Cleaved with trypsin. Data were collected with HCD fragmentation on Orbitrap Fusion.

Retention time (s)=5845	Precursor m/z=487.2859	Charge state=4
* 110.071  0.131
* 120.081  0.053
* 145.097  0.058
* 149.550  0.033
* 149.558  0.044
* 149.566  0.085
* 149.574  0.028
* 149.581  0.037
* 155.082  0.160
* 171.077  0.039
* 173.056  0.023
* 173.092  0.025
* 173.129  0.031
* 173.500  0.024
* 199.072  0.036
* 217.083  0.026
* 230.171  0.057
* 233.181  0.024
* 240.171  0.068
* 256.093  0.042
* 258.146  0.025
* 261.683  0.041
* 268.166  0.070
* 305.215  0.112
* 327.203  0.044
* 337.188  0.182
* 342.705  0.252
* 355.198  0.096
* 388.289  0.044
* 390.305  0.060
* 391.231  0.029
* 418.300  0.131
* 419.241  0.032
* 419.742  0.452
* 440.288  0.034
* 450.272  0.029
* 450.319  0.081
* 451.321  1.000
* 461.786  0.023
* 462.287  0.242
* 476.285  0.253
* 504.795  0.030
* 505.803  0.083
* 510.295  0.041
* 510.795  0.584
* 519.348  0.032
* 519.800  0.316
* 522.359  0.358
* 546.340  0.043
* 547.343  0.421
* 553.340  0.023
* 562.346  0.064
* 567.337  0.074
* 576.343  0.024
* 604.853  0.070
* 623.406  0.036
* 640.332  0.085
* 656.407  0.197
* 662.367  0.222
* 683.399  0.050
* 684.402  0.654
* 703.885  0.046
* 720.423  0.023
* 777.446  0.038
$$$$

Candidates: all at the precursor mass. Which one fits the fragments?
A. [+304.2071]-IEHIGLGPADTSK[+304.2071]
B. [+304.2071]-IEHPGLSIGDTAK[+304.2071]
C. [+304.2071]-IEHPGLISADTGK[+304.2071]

It's B: [+304.2071]-IEHPGLSIGDTAK[+304.2071]. Matching b and y ions: 5 for A, 15 for B and 9 for C.

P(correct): 99%
Interpreted peaks: 451.321 -> y1; 522.359 -> y2; 261.683 -> y2(2+); 623.406 -> y3; 418.300 -> b1; 547.343 -> b2; 684.402 -> b3; 342.705 -> b3(2+); 391.231 -> b4(2+); 419.742 -> b5(2+); 476.285 -> b6(2+); 519.800 -> b7(2+); 576.343 -> b8(2+); 604.853 -> b9(2+); 662.367 -> b10(2+); 720.423 -> y4-18; 777.446 -> y5-18; 510.795 -> b7-18(2+); 567.337 -> b8-18(2+); 703.885 -> b11-18(2+); 390.305 -> a1; 519.348 -> a2; 656.407 -> a3; 145.097 -> internal-TA-28; 155.082 -> internal-PG; 173.056 -> internal-GD; 173.092 -> internal-TA; 199.072 -> internal-DT-18; 217.083 -> internal-DT; 258.146 -> internal-GLS; 268.166 -> internal-PGL; 355.198 -> internal-PGLS; 110.071 -> imm H; 305.215 -> intact tag